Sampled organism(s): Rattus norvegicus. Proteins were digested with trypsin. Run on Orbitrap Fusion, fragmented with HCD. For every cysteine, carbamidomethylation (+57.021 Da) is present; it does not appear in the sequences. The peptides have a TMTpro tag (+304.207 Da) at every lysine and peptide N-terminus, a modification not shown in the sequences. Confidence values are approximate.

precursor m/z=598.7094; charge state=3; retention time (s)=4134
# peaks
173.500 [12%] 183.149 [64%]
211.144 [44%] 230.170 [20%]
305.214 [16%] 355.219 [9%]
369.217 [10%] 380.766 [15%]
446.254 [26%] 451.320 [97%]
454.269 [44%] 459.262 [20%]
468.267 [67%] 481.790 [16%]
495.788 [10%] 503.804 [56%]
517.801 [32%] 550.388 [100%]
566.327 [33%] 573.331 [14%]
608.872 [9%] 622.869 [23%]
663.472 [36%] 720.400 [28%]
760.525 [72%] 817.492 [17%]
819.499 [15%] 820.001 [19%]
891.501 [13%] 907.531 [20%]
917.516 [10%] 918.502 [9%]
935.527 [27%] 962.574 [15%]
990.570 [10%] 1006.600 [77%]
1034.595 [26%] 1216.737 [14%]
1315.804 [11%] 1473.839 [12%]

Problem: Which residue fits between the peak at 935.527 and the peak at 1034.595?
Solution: Delta = 99.068; match: valine (V) (residue mass 99.068).

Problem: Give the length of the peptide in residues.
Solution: A total of 10 residues.

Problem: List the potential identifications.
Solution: REFPTVPLVK 0.99

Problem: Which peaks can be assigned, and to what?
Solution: 183.149 -> internal-PL-CO | 211.144 -> internal-PL | 305.214 -> tag ion | 369.217 -> b3++ | 380.766 -> y4++ | 451.320 -> y1+ | 459.262 -> b5-H2O++ | 468.267 -> b5++ | 517.801 -> b6++ | 550.388 -> y2+ | 566.327 -> b7++ | 573.331 -> b2-NH3+ | 622.869 -> b8++ | 663.472 -> y3+ | 720.400 -> b3-NH3+ | 760.525 -> y4+ | 907.531 -> a5+ | 917.516 -> b5-H2O+ | 918.502 -> b5-NH3+ | 935.527 -> b5+ | 1006.600 -> a6+ | 1034.595 -> b6+ | 1315.804 -> y9-H2O+

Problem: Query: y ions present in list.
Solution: y1, y2, y3 and y4.

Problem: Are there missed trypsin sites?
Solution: n = 1; after R1.

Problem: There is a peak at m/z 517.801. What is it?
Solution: m/z 517.801 is due to b6++, that is, the first 6 residues (REFPTV), charge 2+.